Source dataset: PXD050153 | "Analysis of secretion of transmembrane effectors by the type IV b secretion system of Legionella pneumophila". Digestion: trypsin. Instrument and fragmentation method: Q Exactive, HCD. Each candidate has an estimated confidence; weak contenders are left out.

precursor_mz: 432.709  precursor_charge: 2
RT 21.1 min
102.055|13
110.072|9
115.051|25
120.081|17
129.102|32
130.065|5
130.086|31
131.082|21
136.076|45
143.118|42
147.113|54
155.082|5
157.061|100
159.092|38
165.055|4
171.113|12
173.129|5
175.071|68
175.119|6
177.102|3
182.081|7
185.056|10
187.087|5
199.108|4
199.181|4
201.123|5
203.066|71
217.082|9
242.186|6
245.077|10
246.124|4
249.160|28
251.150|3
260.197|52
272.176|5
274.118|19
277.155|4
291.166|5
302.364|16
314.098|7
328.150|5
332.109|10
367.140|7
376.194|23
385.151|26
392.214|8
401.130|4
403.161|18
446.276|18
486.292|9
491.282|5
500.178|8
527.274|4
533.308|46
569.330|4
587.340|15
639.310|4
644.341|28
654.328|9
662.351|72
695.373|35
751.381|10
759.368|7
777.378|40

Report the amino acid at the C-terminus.
That is lysine (K).

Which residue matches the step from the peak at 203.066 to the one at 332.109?
It works out to 129.043, which fits glutamate (E) (residue mass 129.043).

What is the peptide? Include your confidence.
SDESWLK 99%

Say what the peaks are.
immonium E at 102.055, y1-H2O at 129.102, y1-NH3 at 130.086, y1 at 147.113, immonium W at 159.092, a2 at 175.071, b2-H2O at 185.056, b2 at 203.066, int. ES at 217.082, y2-H2O at 242.186, int. DE at 245.077, int. SW-CO at 246.124, y2 at 260.197, int. SW at 274.118, b3-H2O at 314.098, b3 at 332.109, int. ESW-H2O at 385.151, b4-H2O at 401.130, int. ESW at 403.161, y3 at 446.276, y4 at 533.308, y5-H2O at 644.341, y5 at 662.351, y6-H2O at 759.368, y6 at 777.378

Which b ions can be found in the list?
b2 and b3.

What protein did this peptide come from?
Glycosyltransferase (JBJ86_06435, A0AAN5PHC5), residues 155 to 161 (shared; other genes: 5).

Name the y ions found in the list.
y1, y2, y3, y4, y5 and y6.